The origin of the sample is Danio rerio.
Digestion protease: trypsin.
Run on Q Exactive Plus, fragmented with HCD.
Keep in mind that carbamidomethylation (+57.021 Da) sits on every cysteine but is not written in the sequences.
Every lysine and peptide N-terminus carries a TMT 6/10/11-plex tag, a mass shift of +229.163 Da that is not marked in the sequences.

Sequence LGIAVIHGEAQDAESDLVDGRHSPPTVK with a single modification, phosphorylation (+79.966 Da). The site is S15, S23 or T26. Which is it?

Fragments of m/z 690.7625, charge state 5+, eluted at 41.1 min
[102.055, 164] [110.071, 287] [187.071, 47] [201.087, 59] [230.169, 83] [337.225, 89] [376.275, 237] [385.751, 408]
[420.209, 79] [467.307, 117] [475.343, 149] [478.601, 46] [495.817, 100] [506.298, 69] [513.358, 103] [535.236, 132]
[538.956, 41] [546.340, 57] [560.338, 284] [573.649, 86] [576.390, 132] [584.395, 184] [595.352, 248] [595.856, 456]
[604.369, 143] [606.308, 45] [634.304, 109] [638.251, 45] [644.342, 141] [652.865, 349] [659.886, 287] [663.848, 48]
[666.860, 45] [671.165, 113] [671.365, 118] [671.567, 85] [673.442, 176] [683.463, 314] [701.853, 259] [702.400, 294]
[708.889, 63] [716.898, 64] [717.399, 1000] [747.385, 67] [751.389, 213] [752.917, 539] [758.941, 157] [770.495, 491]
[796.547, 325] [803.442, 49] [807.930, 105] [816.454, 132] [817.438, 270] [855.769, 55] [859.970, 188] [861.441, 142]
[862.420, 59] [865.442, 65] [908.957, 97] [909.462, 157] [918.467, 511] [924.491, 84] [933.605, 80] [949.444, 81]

Modification at S23 explains y5²⁺ at 385.751, y4 at 673.442 and y5 at 770.495; modification at T26 does not. Fits S23, not S15: y10²⁺ at 701.853, y11²⁺ at 751.389 and b16²⁺ at 918.467. It is on S23, making the peptide LGIAVIHGEAQDAESDLVDGRHS[Phospho]PPTVK.

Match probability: 99%
Marked peaks: 102.055 is immonium E, 110.071 is immonium H, 187.071 is internal GE, 201.087 is internal EA, 230.169 is cleaved tag, 337.225 is y4²⁺, 376.275 is y1, 385.751 is y5²⁺, 467.307 is b7²⁺, 475.343 is y2, 495.817 is b8²⁺, 513.358 is b3, 538.956 is y12³⁺, 560.338 is b9²⁺, 576.390 is y3, 584.395 is b4, 595.352 is y9-H3PO4²⁺, 595.856 is b10²⁺, 606.308 is y14³⁺, 644.342 is y9²⁺, 652.865 is y10-H3PO4²⁺, 659.886 is b11²⁺, 671.165 is prec-H3PO4⁵⁺, 671.365 is prec-H3PO4⁵⁺ 13C, 671.567 is prec-H3PO4⁵⁺ 13C2, 673.442 is y4, 683.463 is b5, 701.853 is y10²⁺, 702.400 is y11-H3PO4²⁺, 708.889 is b12-NH3²⁺, 717.399 is b12²⁺, 751.389 is y11²⁺, 752.917 is b13²⁺, 758.941 is y12-H3PO4²⁺, 770.495 is y5, 796.547 is b6, 807.930 is y12²⁺, 816.454 is y13-H3PO4²⁺, 817.438 is b14²⁺, 859.970 is y14-H3PO4²⁺, 865.442 is y13²⁺, 908.957 is y14²⁺, 909.462 is b16-H2O²⁺, 918.467 is b16²⁺, 924.491 is y15-H3PO4²⁺, 933.605 is b7